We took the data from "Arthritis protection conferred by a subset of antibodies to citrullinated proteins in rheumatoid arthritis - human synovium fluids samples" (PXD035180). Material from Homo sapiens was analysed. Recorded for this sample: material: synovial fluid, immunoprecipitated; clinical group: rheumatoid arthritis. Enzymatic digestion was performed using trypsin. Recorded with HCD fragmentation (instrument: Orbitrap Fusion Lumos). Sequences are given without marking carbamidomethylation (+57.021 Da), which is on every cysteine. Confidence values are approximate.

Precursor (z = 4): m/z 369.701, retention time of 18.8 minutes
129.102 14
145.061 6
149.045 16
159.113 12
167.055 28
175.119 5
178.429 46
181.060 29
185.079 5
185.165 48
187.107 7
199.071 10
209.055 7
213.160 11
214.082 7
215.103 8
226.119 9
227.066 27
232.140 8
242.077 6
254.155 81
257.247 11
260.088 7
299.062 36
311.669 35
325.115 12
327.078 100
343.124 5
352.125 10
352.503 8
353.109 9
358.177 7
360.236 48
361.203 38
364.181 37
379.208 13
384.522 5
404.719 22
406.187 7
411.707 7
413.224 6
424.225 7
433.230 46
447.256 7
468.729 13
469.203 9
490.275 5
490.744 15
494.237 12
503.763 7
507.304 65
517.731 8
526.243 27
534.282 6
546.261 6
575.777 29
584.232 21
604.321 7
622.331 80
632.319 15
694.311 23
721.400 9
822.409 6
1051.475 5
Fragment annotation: 175.119 = y1, 406.187 = y3, 534.282 = y4, 694.311 = y5, 822.409 = y6, 411.707 = y6++, 468.729 = y7++, 1051.475 = y8, 526.243 = y8++, 575.777 = y9++, 632.319 = y10++, 213.160 = b2, 517.731 = y8-NH3++, 185.165 = a2
Sequences that fit:
1. IVLVDNKCKCAR, probability 0.99
Modified residues: only the fixed ones | Formula: C61H110N20O18S2 | Theoretical neutral mass: 1474.7748 Da | Matched intensity: 17% | Bonds covered: 9 of 11 | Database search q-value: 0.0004 | Source protein: Immunoglobulin J chain (JCHAIN, P01591) | Protein positions: 28-39 | Protein's organism: Homo sapiens | Observed mass: 1474.775 Da | Order not shown by the fragments: I1-V2, C10-A11
Likely also present: QDGSVDFGRK [z=3] - 360.236 = y3, 507.304 = y4, 622.331 = y5, 721.400 = y6